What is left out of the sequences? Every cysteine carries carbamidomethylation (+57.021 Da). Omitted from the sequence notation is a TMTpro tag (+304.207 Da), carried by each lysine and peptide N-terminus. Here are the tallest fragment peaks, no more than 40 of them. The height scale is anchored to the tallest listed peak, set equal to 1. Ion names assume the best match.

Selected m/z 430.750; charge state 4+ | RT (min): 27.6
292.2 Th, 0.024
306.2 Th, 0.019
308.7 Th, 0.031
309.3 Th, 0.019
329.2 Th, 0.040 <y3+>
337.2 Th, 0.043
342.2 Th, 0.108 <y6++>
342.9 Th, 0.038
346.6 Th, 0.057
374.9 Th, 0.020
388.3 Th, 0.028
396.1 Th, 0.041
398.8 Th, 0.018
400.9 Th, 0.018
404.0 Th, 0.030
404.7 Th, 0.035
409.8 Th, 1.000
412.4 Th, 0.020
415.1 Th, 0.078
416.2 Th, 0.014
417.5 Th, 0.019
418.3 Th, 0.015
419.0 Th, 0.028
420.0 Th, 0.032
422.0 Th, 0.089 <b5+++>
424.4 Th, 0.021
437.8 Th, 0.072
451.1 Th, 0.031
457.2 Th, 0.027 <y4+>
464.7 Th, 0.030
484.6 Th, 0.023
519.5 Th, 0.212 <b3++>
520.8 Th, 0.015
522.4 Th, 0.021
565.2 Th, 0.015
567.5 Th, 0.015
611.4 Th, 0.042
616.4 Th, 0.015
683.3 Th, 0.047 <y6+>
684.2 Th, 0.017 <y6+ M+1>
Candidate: HKYPEQPGR
Chance of being right: 90%
Next best: n/a
Molecular formula: C65[13C]14H124N18[15N]4O20; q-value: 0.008; Source protein: Retinoic acid receptor RXR-alpha (Rxra, P28700); Location: 411-419; Organism: Mus musculus; Observed mass: 1718.971 Da

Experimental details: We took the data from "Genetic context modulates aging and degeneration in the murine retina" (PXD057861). Species sampled: Mus musculus. Half retinas extracted in methanol:acetonitrile:water, protein pellets resolubilized, reduced, alkylated, trypsin digested, C18 cleaned, TMTpro 16-plex labelled with pooled carrier; nanoLC 180 min on Orbitrap Eclipse with FAIMS, SPS MS3 real-time search, positive mode. Recorded for this sample: material: retina; mixed conditions: nine mouse strains at 4, 12 and 18 months, both sexes, plus pooled carrier channel. Proteolysis: trypsin. Mass spectrometer: Orbitrap Eclipse. Fragmentation method: CID. Fragments were measured at unit resolution, so match them within 0.5 m/z.